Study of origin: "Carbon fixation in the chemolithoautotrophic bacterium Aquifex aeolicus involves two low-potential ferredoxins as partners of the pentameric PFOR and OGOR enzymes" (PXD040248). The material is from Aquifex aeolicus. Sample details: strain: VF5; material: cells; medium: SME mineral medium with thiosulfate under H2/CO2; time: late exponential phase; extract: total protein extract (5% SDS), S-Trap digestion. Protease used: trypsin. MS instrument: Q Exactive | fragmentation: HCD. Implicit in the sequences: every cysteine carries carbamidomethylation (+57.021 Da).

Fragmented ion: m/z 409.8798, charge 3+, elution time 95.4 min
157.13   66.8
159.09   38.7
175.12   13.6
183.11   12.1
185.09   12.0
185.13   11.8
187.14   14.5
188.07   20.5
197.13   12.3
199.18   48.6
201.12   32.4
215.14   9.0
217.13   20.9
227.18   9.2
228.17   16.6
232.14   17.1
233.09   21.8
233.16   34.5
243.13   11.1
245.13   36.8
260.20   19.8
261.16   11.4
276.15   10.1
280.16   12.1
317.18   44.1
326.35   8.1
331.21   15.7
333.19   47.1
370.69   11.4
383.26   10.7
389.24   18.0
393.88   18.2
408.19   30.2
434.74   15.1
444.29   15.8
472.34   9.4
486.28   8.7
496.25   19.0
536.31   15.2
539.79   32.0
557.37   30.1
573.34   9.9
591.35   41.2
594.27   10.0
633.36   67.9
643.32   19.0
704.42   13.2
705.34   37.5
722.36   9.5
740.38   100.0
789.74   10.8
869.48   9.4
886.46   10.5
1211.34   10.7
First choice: MEVKPFYWK - 99%
PTMs: none
Mass error: +1.4 ppm
Intensity explained: 28%
Cleavages seen: 5 of 8
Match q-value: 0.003
Protein: Methylthioribose-1-phosphate isomerase (mtnA, O67879)
Organism: Aquifex aeolicus
Precursor neutral mass: 1226.618 Da
Order not fixed by the main ion series: M1-V3, W8-K9
Peak labels:
157.13   66.8 "n/a"
159.09   38.7 "W immonium"
175.12   13.6 "n/a"
183.11   12.1 "n/a"
185.09   12.0 "n/a"
185.13   11.8 "n/a"
187.14   14.5 "n/a"
188.07   20.5 "n/a"
197.13   12.3 "n/a"
199.18   48.6 "n/a"
201.12   32.4 "n/a"
215.14   9.0 "n/a"
217.13   20.9 "n/a"
227.18   9.2 "n/a"
228.17   16.6 "n/a"
232.14   17.1 "n/a"
233.09   21.8 "a2+"
233.16   34.5 "n/a"
243.13   11.1 "n/a"
245.13   36.8 "n/a"
260.20   19.8 "n/a"
261.16   11.4 "n/a"
276.15   10.1 "n/a"
280.16   12.1 "n/a"
317.18   44.1 "n/a"
326.35   8.1 "n/a"
331.21   15.7 "n/a"
333.19   47.1 "y2+"
370.69   11.4 "y5++"
383.26   10.7 "n/a"
389.24   18.0 "n/a"
393.88   18.2 "n/a"
408.19   30.2 "PFY internal"
434.74   15.1 "y6++"
444.29   15.8 "n/a"
472.34   9.4 "n/a"
486.28   8.7 "n/a"
496.25   19.0 "y3+"
536.31   15.2 "n/a"
539.79   32.0 "y8-H2O++"
557.37   30.1 "n/a"
573.34   9.9 "n/a"
591.35   41.2 "n/a"
594.27   10.0 "PFYW internal"
633.36   67.9 "n/a"
643.32   19.0 "y4+"
704.42   13.2 "n/a"
705.34   37.5 "n/a"
722.36   9.5 "n/a"
740.38   100.0 "y5+"
789.74   10.8 "n/a"
869.48   9.4 "n/a"
886.46   10.5 "n/a"
1211.34   10.7 "n/a"